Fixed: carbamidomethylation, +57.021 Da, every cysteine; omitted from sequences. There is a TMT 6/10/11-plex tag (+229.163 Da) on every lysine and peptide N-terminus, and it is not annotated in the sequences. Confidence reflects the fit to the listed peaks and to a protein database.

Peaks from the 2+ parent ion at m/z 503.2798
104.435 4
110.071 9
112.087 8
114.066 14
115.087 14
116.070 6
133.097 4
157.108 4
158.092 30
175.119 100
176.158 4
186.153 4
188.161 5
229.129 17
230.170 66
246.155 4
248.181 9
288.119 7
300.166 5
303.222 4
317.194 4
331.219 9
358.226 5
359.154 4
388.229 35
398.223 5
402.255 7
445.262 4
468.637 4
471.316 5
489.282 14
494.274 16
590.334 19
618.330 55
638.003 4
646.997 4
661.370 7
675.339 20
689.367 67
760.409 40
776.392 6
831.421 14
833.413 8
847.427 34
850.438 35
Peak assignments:
* 112.087 = immonium R-NH3
* 157.108 = y1-H2O
* 158.092 = y1-NH3
* 175.119 = y1
* 229.129 = y2-NH3
* 230.170 = whole tag
* 246.155 = y2
* 288.119 = internal-ASE
* 300.166 = y3-NH3
* 303.222 = a1
* 317.194 = y3
* 331.219 = b1
* 359.154 = internal-ASEA
* 388.229 = y4
* 402.255 = b2
* 489.282 = b3
* 494.274 = precursor-H2O^2
* 590.334 = a4
* 618.330 = b4
* 661.370 = a5
* 675.339 = y7
* 689.367 = b5
* 760.409 = b6
Proposed peptide: TASEAAAR
Probability correct: 0.99
Mods: only the fixed ones
Error: -0.3 ppm
Protein's organism: Homo sapiens
Specificity: one end was not made by the enzyme

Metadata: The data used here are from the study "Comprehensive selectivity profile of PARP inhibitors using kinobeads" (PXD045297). The sample was obtained from Homo sapiens. Kinobeads competition pull-down with PARP inhibitors (olaparib, talazoparib, niraparib) in a lysate mix of human cell lines and placenta, in a 9-point dose-response with TMT quantification. The aim is to find kinase off-targets of each inhibitor. Recorded for this sample: material: lysate mix of HEK293, K-562, HepG2 cells and placenta; method: kinobeads pull-down, TMT labelled. The proteins had been digested by trypsin.